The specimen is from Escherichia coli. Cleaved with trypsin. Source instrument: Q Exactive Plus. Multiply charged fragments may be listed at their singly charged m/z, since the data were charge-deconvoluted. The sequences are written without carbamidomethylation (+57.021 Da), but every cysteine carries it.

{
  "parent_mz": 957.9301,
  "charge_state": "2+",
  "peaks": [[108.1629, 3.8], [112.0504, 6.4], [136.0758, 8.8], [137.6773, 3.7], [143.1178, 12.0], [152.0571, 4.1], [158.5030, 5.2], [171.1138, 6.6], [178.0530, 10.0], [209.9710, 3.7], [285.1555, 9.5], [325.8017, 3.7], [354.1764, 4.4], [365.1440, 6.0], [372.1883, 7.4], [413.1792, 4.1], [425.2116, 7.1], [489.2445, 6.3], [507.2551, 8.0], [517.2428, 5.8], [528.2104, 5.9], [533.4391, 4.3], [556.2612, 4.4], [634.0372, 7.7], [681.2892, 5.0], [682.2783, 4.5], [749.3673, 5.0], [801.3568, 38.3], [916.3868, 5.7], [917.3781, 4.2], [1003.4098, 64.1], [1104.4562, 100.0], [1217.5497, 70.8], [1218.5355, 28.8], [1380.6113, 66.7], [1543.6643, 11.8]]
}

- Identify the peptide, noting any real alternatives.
  GINSYYLTSDGSTMSYR
Confidence in the match: secure
Not ruled out: none

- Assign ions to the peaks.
  y(10) at 1104.4562 | y(11) at 1217.5497 | y(12) at 1380.6113 | y(9) at 1003.4098 | y(7) at 801.3568 | a(2) at 143.1178 | y(13) at 1543.6643 | b(3) at 285.1555 | imm(Y) at 136.0758 | b(4) at 372.1883 | y(3) at 425.2116 | b(2) at 171.1138 | internal NSY at 365.1440 | internal NSYY at 528.2104 | b(5)-H2O at 517.2428 | y(8) at 916.3868 | b(6)-NH3 at 681.2892 | y(4) at 556.2612 | b(4)-H2O at 354.1764

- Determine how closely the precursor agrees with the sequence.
  Calculated m/z: 957.9305; error: -0.5 ppm.

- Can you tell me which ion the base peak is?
  m/z 1104.4562 corresponds to y(10), i.e. the last 10 residues (TSDGSTMSYR), charge 1+.

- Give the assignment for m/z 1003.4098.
  The peak at m/z 1003.4098 is the ion y(9), which here means the last 9 residues (SDGSTMSYR), charge 1+.